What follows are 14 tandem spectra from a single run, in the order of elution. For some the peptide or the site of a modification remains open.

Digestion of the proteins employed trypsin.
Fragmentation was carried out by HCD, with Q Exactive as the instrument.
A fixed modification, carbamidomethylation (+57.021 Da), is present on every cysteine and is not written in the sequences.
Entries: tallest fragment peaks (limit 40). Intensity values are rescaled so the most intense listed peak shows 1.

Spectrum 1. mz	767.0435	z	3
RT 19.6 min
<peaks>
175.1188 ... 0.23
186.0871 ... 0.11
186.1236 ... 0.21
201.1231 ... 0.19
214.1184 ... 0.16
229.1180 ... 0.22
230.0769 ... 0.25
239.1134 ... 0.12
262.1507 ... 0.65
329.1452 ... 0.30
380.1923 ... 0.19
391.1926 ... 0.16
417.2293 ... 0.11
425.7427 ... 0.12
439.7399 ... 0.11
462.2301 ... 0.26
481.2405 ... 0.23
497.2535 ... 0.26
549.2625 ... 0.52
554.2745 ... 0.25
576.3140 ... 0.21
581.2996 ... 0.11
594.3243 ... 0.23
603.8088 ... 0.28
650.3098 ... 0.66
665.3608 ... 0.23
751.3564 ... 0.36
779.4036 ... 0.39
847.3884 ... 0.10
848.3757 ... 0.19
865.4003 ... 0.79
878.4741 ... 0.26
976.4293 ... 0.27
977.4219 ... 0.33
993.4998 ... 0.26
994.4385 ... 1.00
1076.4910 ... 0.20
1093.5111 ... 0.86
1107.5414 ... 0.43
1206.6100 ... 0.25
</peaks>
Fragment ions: y2 262.15, y5 549.26, b10 1107.54, DNV internal 329.15, b11++ 603.81, b8 878.47, b9 993.50, y4 462.23, b9++ 497.25, b10++ 554.27, b11 1206.61, y1 175.12, b4 481.24, b3 380.19, y3 391.19, b8++ 439.74
Shortlist:
* LEHTVANLDNVAENTQSAESR isolated at M+1, probability 85%

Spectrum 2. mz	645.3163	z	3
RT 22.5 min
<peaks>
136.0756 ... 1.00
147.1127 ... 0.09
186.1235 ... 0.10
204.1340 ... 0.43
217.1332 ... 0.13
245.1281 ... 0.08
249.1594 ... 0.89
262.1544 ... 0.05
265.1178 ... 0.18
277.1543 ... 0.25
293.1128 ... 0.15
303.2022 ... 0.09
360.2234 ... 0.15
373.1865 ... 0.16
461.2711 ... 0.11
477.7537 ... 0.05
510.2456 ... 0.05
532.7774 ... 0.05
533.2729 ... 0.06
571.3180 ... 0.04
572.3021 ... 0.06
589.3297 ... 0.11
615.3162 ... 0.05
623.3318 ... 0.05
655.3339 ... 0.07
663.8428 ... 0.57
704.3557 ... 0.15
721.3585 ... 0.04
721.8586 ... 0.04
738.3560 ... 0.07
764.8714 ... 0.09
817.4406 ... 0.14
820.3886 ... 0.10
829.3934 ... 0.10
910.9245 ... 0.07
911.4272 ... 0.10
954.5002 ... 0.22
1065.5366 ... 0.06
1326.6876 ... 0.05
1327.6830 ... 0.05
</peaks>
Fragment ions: imm(Y) 136.08, a2 249.16, y12++ 663.84, y2 204.13, b2 277.15, y9 954.50, YE-CO internal 265.12, PFQ internal 373.19, y4 360.22, y7 704.36, YE internal 293.11, y8 817.44, PF-CO internal 217.13, y6 589.33, y5 461.27, y15++ 829.39, y16++ isotope 911.43, y2-H2O 186.12, y15-H2O++ 820.39, y14++ 764.87, y1 147.11, y3 303.20, PF internal 245.13, y12-NH3++ 655.33, PFQHLD internal 738.36, y16++ 910.92, y10-NH3++ 533.27, y6-NH3 572.30, y10-NH3 1065.54, y11++ 615.32, PFQHL internal 623.33, y10-H2O++ 532.78, y12 isotope 1327.68, y9++ 477.75, y12 1326.69, PFQH internal 510.25, y13++ isotope 721.86, y13++ 721.36, y6-H2O 571.32
Shortlist:
* IYESDPFQHLDQTGVGK, probability 75%

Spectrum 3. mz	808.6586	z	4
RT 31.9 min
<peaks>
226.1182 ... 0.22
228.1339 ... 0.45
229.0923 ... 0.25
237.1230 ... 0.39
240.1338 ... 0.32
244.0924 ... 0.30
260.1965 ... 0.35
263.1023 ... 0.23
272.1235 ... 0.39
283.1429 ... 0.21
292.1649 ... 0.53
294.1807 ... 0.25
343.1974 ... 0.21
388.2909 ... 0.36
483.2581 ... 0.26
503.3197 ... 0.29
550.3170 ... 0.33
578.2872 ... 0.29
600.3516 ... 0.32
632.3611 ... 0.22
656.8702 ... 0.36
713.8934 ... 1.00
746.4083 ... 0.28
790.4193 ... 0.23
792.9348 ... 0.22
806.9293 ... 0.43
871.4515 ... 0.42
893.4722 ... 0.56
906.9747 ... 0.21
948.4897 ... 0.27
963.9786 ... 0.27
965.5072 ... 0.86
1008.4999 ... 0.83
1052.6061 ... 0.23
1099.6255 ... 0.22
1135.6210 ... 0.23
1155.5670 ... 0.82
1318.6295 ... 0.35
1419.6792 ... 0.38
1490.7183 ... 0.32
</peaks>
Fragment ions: y8 1008.50, y9 1155.57, y7 893.47, y11 1419.68, y3 388.29, y2 260.20, y10 1318.63, y12 1490.72, y4 503.32, y9++ 578.29, y6 746.41, b16-NH3++ 948.49, y5 632.36
Shortlist:
* FKDQIRPVLVN[+0.9840]NWEATYFDFNEDKLK isolated at M+1, probability 45%
* FKDQIRPVLVNN[+0.9840]WEATYFDFNEDKLK isolated at M+1, probability 30%
* FKDQ[+0.9840]IRPVLVNNWEATYFDFNEDKLK isolated at M+1, probability 5%
* FKDQIRPVLVNNWEATYFDFNEDKLK isolated at M+2, probability 5%
Either deamidation, or the instrument picked a heavier isotope.

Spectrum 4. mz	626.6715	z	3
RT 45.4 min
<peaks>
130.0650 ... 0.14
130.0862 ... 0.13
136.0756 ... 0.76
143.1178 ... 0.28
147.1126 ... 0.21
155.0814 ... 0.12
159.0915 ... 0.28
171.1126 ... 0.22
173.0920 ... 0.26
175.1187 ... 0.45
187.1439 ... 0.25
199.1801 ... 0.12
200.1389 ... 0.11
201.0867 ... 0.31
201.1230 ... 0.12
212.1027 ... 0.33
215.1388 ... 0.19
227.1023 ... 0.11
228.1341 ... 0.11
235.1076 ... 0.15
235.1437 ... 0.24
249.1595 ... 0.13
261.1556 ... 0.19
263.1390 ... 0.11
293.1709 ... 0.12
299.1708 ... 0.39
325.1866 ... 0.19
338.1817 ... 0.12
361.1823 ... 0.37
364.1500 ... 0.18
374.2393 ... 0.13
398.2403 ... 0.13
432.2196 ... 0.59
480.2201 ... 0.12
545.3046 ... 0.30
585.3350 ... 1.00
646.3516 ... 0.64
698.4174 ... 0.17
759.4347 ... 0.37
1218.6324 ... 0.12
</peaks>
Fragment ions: imm(Y) 136.08, y6 646.35, y4 432.22, y1 175.12, b3 299.17, y3 361.18, y7 759.43, y5 545.30, a2 143.12, LT-CO internal 187.14, VY-CO internal 235.14, b2 171.11, LT internal 215.14, b4 398.24, y12 1218.63, SL internal 201.12, QV-CO internal 200.14, QV internal 228.13, VY internal 263.14
Shortlist:
* GLQVYVN[+0.9840]GSSLLTIAGER, probability 90%
Error: +1.7 ppm

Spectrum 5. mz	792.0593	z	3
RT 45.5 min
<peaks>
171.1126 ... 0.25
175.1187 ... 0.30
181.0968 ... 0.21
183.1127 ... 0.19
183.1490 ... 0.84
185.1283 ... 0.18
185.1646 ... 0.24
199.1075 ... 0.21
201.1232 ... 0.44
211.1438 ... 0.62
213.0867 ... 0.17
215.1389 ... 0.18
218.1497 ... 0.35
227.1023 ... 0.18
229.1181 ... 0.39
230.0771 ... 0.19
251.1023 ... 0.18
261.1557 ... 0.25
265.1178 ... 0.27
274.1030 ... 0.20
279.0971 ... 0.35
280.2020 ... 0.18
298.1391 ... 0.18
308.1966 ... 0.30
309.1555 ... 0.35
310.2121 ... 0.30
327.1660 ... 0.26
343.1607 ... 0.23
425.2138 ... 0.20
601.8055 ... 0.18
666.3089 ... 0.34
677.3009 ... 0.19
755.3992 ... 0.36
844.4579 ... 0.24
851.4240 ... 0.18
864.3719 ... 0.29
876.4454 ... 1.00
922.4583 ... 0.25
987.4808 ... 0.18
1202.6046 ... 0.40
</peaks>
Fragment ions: y8 876.45, a2 201.12, y11 1202.60, b2 229.12, y14++ 755.40, PTQ-H2O internal 309.16, y2 218.15, y6 666.31, PPI internal 308.20, b9 864.37, PTQ internal 327.17, DSA internal 274.10, b3-H2O 298.14, y9-NH3 987.48, y11++ 601.81
Shortlist:
* LDSADASGFPPIPTQPIGFEDAK isolated at M+1, probability 90%
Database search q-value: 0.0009

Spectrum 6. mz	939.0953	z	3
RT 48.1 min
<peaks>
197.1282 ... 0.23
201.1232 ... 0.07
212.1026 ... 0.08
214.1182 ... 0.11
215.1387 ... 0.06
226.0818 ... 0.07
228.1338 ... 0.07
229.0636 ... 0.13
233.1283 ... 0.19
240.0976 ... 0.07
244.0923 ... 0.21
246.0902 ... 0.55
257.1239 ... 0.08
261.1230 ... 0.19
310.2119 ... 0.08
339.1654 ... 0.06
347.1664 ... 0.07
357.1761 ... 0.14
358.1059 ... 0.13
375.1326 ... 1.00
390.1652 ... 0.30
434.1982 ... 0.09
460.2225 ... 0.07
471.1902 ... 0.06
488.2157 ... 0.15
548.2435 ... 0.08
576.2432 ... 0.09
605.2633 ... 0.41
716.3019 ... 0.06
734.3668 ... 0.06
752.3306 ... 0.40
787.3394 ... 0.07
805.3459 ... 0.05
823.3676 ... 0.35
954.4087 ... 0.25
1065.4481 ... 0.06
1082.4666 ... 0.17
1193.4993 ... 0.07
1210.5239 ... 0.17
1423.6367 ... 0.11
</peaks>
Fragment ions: b3 375.13, b2 246.09, y6 605.26, y7 752.33, y8 823.37, PYE internal 390.17, y9 954.41, NE internal 244.09, PY-CO internal 233.13, PY internal 261.12, y11 1210.52, y10 1082.47, b4 488.22, NEI internal 357.18, b2-NH3 229.06, b3-NH3 358.11, y13 1423.64, VN internal 214.12, y4 434.20, PYEW internal 576.24, QQ internal 257.12, y5 548.24, VQ internal 228.13, NE-H2O internal 226.08, a4 460.22, y11-NH3 1193.50, y3 347.17, NEI-H2O internal 339.17, y10-NH3 1065.45, b4-NH3 471.19
Shortlist:
* MNEIPYEWGTAVNVQQMAFGNSGDR isolated at M+1, probability 99%
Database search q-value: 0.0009

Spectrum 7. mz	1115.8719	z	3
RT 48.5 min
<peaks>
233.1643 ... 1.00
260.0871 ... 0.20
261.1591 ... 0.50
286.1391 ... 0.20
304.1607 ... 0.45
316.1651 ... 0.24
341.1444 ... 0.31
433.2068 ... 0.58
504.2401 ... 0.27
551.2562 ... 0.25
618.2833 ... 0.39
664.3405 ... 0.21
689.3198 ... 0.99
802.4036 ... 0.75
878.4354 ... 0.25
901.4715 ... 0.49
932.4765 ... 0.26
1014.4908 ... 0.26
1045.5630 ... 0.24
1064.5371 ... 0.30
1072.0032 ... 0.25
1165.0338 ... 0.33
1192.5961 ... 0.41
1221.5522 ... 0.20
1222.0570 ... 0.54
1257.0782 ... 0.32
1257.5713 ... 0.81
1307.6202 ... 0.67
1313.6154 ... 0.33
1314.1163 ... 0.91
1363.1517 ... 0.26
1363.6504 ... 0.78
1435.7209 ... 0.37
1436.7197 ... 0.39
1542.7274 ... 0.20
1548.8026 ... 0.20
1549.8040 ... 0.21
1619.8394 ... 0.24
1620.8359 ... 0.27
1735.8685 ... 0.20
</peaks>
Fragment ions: a2 233.16, y6 689.32, y23++ isotope 1314.12, y22++ isotope 1257.57, b25++ 1363.65, y7 802.40, y11 1307.62, b4 433.21, b22++ 1222.06, b2 261.16, y8 901.47, y2 304.16, y10 1192.60, y5 618.28, y12 isotope 1436.72, y12 1435.72, y23++ 1313.62, y22++ 1257.08, y9 1064.54, y4 504.24, y14 isotope 1620.84, y24++ 1363.15, y14 1619.84, y13 isotope 1549.80, LGD internal 286.14, y13 1548.80, GDS internal 260.09, y21++ 1221.55
Shortlist:
* FLGDSVVLANADDYEDALKDQYVIANAEER isolated at M+2, probability 90%
* FLGDSVVLAN[+0.9840]ADDYEDALKDQYVIANAEER isolated at M+1, probability 10%
Either deamidation, or the instrument picked a heavier isotope.
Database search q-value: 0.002

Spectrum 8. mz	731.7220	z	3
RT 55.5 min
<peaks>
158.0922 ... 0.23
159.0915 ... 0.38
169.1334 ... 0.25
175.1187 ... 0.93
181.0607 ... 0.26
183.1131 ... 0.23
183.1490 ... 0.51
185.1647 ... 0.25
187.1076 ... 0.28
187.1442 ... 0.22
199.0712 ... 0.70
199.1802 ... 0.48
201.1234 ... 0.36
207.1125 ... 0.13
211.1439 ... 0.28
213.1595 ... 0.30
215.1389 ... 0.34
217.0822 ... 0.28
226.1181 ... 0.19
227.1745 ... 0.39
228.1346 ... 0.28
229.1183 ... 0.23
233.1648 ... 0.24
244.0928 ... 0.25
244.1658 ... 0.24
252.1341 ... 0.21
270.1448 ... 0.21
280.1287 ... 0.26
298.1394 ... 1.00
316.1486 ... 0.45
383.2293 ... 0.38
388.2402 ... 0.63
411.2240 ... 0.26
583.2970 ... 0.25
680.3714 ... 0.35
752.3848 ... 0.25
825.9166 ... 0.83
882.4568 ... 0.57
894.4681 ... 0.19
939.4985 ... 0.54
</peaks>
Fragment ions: b3-H2O 298.14, y1 175.12, y15++ 825.92, b2-H2O 199.07, y3 388.24, y16++ 882.46, LL-CO internal 199.18, b3 316.15, LL internal 227.17, DL-CO internal 201.12, VL internal 213.16, b2 217.08, SV internal 187.11, b4-H2O 411.22, y5-NH3 583.30, VL-CO internal 185.16, y14++ 752.38, DL internal 229.12, y1-NH3 158.09, y4++ 252.13
Shortlist:
* ESVLLFSSDLIASMVPDGRR isolated at M+1, probability 90%
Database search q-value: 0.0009

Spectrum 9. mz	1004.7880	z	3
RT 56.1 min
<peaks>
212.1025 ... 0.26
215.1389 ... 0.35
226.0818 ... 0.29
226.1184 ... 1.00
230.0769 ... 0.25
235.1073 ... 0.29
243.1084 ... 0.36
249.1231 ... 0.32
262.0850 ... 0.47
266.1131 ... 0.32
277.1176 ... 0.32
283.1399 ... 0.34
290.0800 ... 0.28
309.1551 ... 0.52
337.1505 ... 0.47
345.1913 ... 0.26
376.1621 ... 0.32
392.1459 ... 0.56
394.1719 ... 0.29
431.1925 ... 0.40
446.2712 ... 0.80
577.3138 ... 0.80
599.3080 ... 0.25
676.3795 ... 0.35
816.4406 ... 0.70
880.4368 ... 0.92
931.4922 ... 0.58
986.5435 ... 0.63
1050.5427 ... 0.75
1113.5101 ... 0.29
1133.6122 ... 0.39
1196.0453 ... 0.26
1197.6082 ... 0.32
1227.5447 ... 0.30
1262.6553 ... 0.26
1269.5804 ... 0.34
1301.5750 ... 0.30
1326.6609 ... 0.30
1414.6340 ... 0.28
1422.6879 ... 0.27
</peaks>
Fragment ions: GPA internal 226.12, y8 880.44, y4 446.27, y5 577.31, y10 1050.54, y8-CH4SO 816.44, y10-CH4SO 986.54, FED internal 392.15, PAFD internal 431.19, y11-CH4SO 1133.61, b3 243.11, y6 676.38, QGP internal 283.14, y11 1197.61, y12 1326.66, y21++ 1227.54, b5-NH3 394.17, b3-NH3 226.08, y13-CH4SO 1422.69, y12-CH4SO 1262.66, y11++ 599.31
Shortlist:
* GQGPAFDNSLFEDFCEFGLGM[+15.9949]VMGNKK isolated at M+1, probability 85%
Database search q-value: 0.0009

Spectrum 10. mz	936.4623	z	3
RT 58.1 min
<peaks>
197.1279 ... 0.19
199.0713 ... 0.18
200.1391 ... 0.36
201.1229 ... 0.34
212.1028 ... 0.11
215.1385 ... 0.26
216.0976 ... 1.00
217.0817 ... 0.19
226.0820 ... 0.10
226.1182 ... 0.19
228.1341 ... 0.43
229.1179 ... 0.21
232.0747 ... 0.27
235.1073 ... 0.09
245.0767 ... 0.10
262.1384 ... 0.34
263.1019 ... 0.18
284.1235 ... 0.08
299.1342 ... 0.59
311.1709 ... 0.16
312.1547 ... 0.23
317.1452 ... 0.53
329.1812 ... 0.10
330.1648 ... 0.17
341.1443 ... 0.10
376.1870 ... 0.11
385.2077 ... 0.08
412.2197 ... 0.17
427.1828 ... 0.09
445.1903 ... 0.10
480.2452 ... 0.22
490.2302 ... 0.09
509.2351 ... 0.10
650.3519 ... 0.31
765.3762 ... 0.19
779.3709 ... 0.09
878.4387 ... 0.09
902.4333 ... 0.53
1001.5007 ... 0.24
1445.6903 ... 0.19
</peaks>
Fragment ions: b2 216.10, b3-H2O 299.13, y8 902.43, b3 317.15, LN internal 228.13, LN-CO internal 200.14, SI internal 201.12, y2 262.14, y6 650.35, TL internal 215.14, y9 1001.50, LDT-H2O internal 312.15, y4 480.25, DL internal 229.12, TL-H2O internal 197.13, y13 1445.69, y7 765.38, DT internal 217.08, FD internal 263.10, b2-NH3 199.07, b4-H2O 412.22, LDT internal 330.16, NTL-H2O internal 311.17, LFD internal 376.19, DLDT internal 445.19, DE internal 245.08, NTL internal 329.18, FD-CO internal 235.11, NLFD internal 490.23
Shortlist:
* TNTLNLFDLDTIDESIVHDGIAFDK isolated at M+1, probability 55%
* TNTLN[+0.9840]LFDLDTIDESIVHDGIAFDK, probability 35%
Either deamidation, or the instrument picked a heavier isotope.

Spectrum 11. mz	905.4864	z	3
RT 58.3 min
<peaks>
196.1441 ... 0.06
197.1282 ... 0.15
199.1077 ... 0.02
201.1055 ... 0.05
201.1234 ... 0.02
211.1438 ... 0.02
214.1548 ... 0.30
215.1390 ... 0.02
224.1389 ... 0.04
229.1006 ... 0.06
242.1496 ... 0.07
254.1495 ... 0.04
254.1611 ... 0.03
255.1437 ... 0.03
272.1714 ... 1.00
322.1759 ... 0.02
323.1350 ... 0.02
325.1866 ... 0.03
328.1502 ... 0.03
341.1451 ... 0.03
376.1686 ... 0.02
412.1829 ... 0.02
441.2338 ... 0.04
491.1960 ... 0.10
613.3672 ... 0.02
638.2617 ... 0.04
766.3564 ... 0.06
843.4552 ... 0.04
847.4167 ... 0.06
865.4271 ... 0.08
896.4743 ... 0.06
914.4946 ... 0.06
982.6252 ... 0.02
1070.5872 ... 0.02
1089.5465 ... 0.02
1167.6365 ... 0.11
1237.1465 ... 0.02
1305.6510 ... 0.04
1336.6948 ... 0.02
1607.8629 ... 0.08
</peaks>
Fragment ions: y2 272.17, a2 214.15, VP internal 197.13, y11 1167.64, PMFD internal 491.20, y15 1607.86, b2 242.15, y8 914.49, PMFDFK internal 766.36, PM internal 229.10, PM-CO internal 201.11, PGV internal 254.15, y7 843.46, b2-H2O 224.14, PTEL internal 441.23, PMFDF internal 638.26, y2-NH3 255.14, PGVA internal 325.19, PTE internal 328.15, y2-H2O 254.16, y10 1070.59, b3-NH3 322.18, PT internal 199.11, y5 613.37, PMF internal 376.17, b9-NH3 1089.55, IP internal 211.14
Shortlist:
* QIPMFDFKVPTELPGVATEILDPR isolated at M+1, probability 90%
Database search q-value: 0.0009

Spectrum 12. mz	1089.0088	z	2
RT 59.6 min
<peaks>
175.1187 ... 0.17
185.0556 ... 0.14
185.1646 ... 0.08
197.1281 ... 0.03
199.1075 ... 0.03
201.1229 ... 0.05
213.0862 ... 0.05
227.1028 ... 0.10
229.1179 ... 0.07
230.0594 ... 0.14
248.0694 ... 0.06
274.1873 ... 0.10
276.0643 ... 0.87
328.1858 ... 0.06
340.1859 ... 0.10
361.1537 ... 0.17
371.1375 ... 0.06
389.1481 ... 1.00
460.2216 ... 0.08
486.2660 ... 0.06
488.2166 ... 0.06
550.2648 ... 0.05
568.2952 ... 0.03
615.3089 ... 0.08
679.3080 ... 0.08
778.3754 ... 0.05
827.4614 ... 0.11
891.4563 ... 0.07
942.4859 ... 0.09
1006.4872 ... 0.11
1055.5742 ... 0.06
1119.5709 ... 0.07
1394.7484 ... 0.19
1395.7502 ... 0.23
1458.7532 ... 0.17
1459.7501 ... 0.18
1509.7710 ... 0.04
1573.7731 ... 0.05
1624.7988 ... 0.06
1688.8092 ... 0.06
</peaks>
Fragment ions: b3 389.15, b2 276.06, y12-CH4SO isotope 1395.75, y12-CH4SO 1394.75, y12 isotope 1459.75, a3 361.15, y1 175.12, y12 1458.75, y7-CH4SO 827.46, y8 1006.49, PE internal 227.10, y2 274.19, PEL internal 340.19, y8-CH4SO 942.49, y5-CH4SO 615.31, a4 460.22, y5 679.31, DL internal 229.12, y7 891.46, y9 1119.57, b4 488.22, DLV internal 328.19, b3-H2O 371.14, y4-CH4SO 486.27, y14 1688.81, a2 248.07, y14-CH4SO 1624.80, y9-CH4SO 1055.57, y6 778.38, DP internal 213.09, y4 550.26, DL-CO internal 201.12, y13 1573.77, y13-CH4SO 1509.77, PE-CO internal 199.11, PELID internal 568.30
Shortlist:
* CDLVDDPELIDLVEM[+15.9949]EVR isolated at M+1, probability 99%
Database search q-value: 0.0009

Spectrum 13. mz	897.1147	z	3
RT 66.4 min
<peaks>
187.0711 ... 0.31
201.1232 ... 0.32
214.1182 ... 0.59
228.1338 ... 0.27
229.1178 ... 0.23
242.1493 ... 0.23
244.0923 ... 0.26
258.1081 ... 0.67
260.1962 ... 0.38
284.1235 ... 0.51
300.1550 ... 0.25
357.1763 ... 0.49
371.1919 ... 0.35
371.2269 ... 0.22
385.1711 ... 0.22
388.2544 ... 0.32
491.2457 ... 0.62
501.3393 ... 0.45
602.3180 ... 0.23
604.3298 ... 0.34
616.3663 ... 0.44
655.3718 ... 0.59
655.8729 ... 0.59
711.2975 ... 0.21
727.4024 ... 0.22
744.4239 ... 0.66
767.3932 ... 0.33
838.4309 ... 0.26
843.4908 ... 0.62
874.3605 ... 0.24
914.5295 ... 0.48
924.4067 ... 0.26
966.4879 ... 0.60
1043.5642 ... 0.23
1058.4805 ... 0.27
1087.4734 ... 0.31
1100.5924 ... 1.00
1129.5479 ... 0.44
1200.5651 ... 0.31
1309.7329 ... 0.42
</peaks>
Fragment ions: y5 491.25, y10 966.49, b3 214.12, IGEG internal 357.18, y11 1129.55, y6 604.33, y7 767.39, y8 838.43, GEG internal 244.09, IGE internal 300.16
Shortlist:
* GGVLDMETEVVSGLTAYGAAYIGEGTK isolated at M+1, probability 90%
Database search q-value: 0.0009

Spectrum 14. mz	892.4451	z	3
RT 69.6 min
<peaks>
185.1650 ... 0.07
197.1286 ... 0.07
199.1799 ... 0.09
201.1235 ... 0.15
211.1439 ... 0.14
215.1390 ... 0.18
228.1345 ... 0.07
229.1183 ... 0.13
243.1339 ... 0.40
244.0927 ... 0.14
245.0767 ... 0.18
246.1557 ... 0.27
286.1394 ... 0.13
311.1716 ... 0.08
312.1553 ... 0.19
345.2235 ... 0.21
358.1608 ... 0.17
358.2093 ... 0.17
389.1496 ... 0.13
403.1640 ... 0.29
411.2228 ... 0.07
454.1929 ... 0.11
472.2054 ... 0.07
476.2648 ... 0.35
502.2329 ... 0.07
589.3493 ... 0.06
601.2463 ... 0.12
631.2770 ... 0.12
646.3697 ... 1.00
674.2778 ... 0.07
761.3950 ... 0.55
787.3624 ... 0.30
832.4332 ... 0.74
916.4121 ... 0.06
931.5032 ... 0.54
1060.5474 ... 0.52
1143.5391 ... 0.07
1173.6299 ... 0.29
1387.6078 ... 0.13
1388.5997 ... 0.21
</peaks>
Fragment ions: y6 646.37, y8 832.43, y7 761.40, y9 931.50, y10 1060.55, b2 243.13, y4 476.26, b7 787.36, b3 403.16, y11 1173.63, y2 246.16, y3 345.22, b12 isotope 1388.60, DE internal 245.08, a2 215.14, IDE internal 358.16, VE-CO internal 201.12, EN internal 244.09, VE internal 229.12, b12 1387.61, VEG internal 286.14, ECV internal 389.15, b5 631.28, ENID internal 472.21, NI internal 228.13, b10 1143.54, b4 502.23, y5 589.35, b8 916.41
Shortlist:
* IECVEGVENIDEIIEVADGIMVAR isolated at M+2, probability 99%
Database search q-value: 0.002